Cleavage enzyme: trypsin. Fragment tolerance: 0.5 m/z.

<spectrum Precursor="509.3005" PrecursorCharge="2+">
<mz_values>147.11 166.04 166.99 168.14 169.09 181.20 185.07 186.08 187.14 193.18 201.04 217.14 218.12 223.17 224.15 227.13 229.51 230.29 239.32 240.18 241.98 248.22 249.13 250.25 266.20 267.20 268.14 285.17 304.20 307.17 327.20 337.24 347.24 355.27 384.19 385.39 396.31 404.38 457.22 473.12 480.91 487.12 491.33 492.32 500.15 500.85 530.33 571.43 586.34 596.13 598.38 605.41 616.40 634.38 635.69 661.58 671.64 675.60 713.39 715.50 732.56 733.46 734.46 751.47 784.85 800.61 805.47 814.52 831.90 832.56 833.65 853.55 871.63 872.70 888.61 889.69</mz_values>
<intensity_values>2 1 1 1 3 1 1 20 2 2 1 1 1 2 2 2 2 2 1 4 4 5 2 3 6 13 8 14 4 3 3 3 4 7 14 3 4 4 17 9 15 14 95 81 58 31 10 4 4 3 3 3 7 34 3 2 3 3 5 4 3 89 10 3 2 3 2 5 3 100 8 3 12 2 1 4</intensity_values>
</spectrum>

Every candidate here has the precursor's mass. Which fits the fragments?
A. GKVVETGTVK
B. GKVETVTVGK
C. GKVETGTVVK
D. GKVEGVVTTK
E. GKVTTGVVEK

Answer: A (GKVVETGTVK). Tally of matched b and y ions: 12 for A, 10 for B, 8 for C, 9 for D and 9 for E.

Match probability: 99%
Assigned peaks: b2-NH3 169.09, b2 186.08, b3-H2O 267.20, b3 285.17, y3 347.24, b4 384.19, b4 M+1 385.39, y4 404.38, y9(2+) 480.91, p-H2O(2+) 500.15, y6-H2O 616.40, y6 634.38, y7-H2O 715.50, y7 733.46, y7 M+1 734.46, y8-H2O 814.52, y8 832.56, y8 M+1 833.65, b9-H2O 853.55, b9 871.63, b9 M+1 872.70